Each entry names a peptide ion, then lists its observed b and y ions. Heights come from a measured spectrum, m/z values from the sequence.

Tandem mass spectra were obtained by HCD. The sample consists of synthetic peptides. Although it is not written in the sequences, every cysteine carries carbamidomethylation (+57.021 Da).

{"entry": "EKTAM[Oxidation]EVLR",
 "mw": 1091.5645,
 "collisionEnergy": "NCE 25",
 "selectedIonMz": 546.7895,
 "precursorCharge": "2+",
 "mz_values": [175.119, 258.145, 288.203, 332.178, 359.193, 387.271, 403.192, 418.221, 430.230, 482.268, 516.314, 577.265, 663.349, 706.308, 734.387, 805.376, 835.434, 918.460],
 "intensity_values": [143, 139, 96, 12, 125, 79, 7, 42, 38, 280, 140, 10, 203, 17, 291, 19, 1000, 38],
 "annotation": ["y1+", "b2+", "y2+", "y5++", "b3+", "y3+", "b7++", "y7++", "b4+", "y8++", "y4+", "b5+", "y5+", "b6+", "y6+", "b7+", "y7+", "b8+"]}

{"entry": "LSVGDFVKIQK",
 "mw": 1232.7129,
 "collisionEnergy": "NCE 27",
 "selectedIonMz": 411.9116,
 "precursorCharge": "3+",
 "mz_values": [138.089, 147.113, 201.123, 275.171, 308.213, 381.747, 388.255, 439.261, 467.771, 472.240, 516.350, 517.306, 544.311, 560.822, 615.419, 762.487, 846.472, 877.514, 934.536],
 "intensity_values": [3, 91, 182, 37, 4, 89, 60, 71, 623, 6, 119, 738, 6, 1000, 91, 78, 20, 50, 303],
 "annotation": ["y2++", "y1+", "b2+", "y2+", "y5++", "y6++", "y3+", "y7++", "y8++", "b5+", "y4+", "y9++", "b10++", "y10++", "y5+", "y6+", "b8+", "y7+", "y8+"]}

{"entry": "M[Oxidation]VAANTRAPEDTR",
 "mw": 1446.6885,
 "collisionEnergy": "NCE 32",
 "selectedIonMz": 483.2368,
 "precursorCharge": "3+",
 "mz_values": [175.119, 247.111, 276.167, 309.148, 318.148, 344.667, 391.194, 416.211, 422.717, 473.241, 520.236, 530.263, 565.781, 601.300, 617.289, 650.834, 688.326],
 "intensity_values": [60, 98, 974, 19, 62, 6, 33, 22, 20, 53, 11, 88, 290, 1000, 63, 174, 47],
 "annotation": ["y1+", "b2+", "y2+", "y5++", "b3+", "y6++", "y3+", "b8++", "y7++", "y8++", "y4+", "y9++", "y10++", "y11++", "y5+", "y12++", "y6+"]}